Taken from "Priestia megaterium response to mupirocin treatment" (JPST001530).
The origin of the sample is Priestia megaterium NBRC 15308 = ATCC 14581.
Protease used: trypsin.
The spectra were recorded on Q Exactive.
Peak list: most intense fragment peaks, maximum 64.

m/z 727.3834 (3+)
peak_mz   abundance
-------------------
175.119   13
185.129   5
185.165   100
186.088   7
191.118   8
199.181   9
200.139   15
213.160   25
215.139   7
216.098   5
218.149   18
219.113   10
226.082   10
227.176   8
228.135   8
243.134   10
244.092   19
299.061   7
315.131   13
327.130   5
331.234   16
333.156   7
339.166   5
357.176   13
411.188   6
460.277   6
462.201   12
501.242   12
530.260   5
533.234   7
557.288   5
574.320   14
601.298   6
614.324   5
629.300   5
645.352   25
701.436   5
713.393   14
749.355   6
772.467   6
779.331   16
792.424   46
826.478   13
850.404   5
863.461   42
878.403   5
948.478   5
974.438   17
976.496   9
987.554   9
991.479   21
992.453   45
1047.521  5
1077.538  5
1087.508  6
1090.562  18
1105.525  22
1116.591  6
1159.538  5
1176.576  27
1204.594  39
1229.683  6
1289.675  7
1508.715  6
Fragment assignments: y2 +AK (218.15), y3 +L (331.23), y4 +E (460.28), y5 +N (574.32), y6 +A (645.35), y7 +F (792.42), y8 +A (863.46), b2 +VI (213.16), b5 +ENT (557.29), b8 +YRD (991.48), b9 +V (1090.56), b10 +N (1204.59), y2-H2O (200.14), a2 (185.17), internal IA (185.13), internal AN (186.09), internal AF-CO (191.12), internal IE-CO (215.14), internal NT (216.10), internal AF (219.11), internal EN-H2O (226.08), internal NI (228.14), internal IE (243.13), internal EN (244.09), internal ANE (315.13), internal FAN (333.16), internal IEN-H2O (339.17), internal IEN (357.18), internal FANE (462.20)
Possible identities:
- VIENTYRDVNIAFANELAK, 99%
Modifications: none | Formula: C97H154N26O31 | Mass error: +0.5 ppm | Bond coverage: 12 of 18 | Protein match: UDP-N-acetyl-D-mannosamine dehydrogenase (wecC, A0A0B6ASU1) | Observed mass: 2179.128 Da